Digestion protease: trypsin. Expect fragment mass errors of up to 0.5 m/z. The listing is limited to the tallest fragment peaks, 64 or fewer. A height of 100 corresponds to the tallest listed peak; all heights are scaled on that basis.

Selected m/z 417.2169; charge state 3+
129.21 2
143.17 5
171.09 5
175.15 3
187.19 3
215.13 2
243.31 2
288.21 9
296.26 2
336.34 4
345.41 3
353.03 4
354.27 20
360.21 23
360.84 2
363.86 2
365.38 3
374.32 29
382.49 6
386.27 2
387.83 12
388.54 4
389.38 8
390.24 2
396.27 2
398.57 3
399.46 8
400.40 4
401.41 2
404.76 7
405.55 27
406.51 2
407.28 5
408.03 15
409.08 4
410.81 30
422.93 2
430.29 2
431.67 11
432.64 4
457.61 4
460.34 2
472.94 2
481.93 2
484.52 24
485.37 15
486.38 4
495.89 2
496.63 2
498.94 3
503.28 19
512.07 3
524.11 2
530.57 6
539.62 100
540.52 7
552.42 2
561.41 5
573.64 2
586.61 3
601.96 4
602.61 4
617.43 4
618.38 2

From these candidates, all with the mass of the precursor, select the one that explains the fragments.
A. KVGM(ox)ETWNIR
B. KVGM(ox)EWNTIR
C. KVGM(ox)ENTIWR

Answer: B
Matches among the b and y ions: 8 for A, 12 for B and 9 for C.

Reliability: confident, 99%
Fragment matches: {"374.32": "b6^2", "503.28": "y4", "431.67": "b7^2", "288.21": "y2", "389.38": "y3", "175.15": "y1", "390.24": "y3+i"}